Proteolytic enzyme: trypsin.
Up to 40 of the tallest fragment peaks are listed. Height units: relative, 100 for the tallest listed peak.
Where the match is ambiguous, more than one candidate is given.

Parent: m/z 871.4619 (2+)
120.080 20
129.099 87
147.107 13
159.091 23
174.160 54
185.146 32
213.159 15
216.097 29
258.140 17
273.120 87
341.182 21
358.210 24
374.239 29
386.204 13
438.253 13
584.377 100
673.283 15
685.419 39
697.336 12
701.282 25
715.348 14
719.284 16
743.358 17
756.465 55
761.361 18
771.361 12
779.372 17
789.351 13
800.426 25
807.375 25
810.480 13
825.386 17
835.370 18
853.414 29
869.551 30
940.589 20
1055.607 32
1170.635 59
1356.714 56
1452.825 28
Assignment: TNGLWDDAIATPIVQK, 0.99
Elemental formula: C78H124N20O25 | Precursor error: +2.6 ppm | Explained intensity: 52% | Bond coverage: 11 of 15 | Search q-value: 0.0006 | Neutral mass: 1740.909 Da
What each peak is: {"imm(W)": 159.091, "internal-IV": 213.159, "b2": 216.097, "b3": 273.120, "a4": 358.210, "y3": 374.239, "b4": 386.204, "y5": 584.377, "y6": 685.419, "y7": 756.465, "y8": 869.551, "y9": 940.589, "y10": 1055.607, "y11": 1170.635, "y12": 1356.714}